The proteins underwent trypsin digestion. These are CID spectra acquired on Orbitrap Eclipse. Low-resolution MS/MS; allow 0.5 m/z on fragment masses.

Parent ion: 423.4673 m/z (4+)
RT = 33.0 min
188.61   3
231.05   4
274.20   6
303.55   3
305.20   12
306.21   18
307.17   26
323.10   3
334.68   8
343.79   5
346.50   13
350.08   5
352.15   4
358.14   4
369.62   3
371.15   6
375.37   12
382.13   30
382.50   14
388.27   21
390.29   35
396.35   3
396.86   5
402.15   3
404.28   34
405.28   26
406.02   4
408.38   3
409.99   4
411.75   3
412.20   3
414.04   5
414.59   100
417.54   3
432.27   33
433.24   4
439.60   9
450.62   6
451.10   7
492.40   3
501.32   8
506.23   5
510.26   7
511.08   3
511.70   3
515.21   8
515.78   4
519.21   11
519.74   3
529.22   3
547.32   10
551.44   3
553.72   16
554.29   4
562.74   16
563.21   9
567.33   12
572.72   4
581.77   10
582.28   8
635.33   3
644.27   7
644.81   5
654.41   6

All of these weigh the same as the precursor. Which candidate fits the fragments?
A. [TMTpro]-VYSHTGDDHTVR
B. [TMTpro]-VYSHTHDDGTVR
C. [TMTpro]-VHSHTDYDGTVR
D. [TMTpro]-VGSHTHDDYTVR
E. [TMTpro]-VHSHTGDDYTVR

Answer: B, [TMTpro]-VYSHTHDDGTVR.

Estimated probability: 0.99
Peak identities: b(1)+ at 404.28 | y(4)+ at 432.27 | b(7)+++ at 382.13 | y(10)-H2O++ at 553.72 | y(10)++ at 562.74 | b(2)+ at 567.33 | y(3)+ at 375.37 | y(9)++ at 519.21 | y(5)+ at 547.32 | b(9)+++ at 439.60 | b(6)++ at 515.21 | y(2)+ at 274.20 | b(3)+ at 654.41 | y(4)+ isotope at 433.24